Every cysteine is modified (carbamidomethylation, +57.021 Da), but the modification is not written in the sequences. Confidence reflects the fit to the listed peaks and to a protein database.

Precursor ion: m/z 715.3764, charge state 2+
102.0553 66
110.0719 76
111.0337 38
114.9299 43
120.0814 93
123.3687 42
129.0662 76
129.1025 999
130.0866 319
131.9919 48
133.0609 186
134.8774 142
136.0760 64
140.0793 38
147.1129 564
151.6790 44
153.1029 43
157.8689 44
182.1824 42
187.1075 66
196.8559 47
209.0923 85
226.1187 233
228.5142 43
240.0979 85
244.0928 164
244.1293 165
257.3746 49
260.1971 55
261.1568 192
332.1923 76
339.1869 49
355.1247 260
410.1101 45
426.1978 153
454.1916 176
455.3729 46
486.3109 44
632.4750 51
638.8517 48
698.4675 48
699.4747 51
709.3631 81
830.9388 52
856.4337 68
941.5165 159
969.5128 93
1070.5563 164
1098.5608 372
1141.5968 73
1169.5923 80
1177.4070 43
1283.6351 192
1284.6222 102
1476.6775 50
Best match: (pyro)-QQDVVRFLEANK - 0.99
Modifications: cyclisation to pyroglutamate on the N-terminus | Elemental formula: C63H100N18O20 | Calculated monoisotopic mass: 1428.7361 Da | Mass error: +1.5 ppm | Bonds covered: 9 of 11 | Protein match: SH3 domain-binding glutamic acid-rich-like protein 2 (Sh3bgrl2, Q8BG73) | Protein's organism: Mus musculus | Neutral mass: 1428.738 Da | Order not fixed by the main ion series: Q1-Q2, V5-R6
Assignments:
102.0553 → imm. E
120.0814 → imm. F
129.1025 → y1-H2O
130.0866 → y1-NH3
147.1129 → y1
240.0979 → b2
244.0928 → int QD
244.1293 → y2-NH3
261.1568 → y2
332.1923 → y3
355.1247 → b3
426.1978 → a4
454.1916 → b4
709.3631 → b6
856.4337 → b7
941.5165 → a8
969.5128 → b8
1070.5563 → a9
1098.5608 → b9
1141.5968 → a10
1169.5923 → b10
1283.6351 → b11

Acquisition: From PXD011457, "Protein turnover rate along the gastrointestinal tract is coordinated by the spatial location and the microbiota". Source species: Mus musculus. Conditions of this sample: treatment: germ-free. Proteolysis: trypsin. Fragmented by HCD.